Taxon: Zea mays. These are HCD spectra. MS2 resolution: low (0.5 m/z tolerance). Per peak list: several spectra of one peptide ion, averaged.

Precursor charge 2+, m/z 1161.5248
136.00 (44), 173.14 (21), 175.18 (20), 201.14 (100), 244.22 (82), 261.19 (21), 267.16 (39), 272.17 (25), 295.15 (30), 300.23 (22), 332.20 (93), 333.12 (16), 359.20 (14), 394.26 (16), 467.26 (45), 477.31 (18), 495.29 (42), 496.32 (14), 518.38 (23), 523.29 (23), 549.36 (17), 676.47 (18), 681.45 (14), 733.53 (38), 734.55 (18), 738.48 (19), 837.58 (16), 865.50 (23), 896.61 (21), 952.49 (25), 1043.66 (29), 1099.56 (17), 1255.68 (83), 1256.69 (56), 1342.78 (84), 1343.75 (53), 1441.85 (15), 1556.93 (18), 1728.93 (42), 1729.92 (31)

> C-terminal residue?
Lysine (K)

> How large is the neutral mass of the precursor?
The value is 2321.035 Da, the product of (m/z − 1.00728) and 2.

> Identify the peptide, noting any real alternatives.
AEMYVGDDVSPDFYGWVFPK
Confidence in the match: 0.99

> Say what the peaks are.
244.22 [y2 +PK]; 676.47 [y5 +WVF]; 733.53 [y6 +G]; 896.61 [y7 +Y]; 1043.66 [y8 +F]; 1255.68 [y10 +PD]; 1342.78 [y11 +S]; 1441.85 [y12 +V]; 1556.93 [y13 +D]; 1728.93 [y15 +GD]; 201.14 [b2 +AE]; 332.20 [b3 +M]; 495.29 [b4 +Y]; 477.31 [b4-H2O]; 173.14 [a2]; 467.26 [a4]; 738.48 [a7]; 952.49 [a9]; 136.00 [immonium Y]; 496.32 [b4 isotope]; 734.55 [y6 isotope]; 1256.69 [y10 isotope]; 1343.75 [y11 isotope]; 1729.92 [y15 isotope]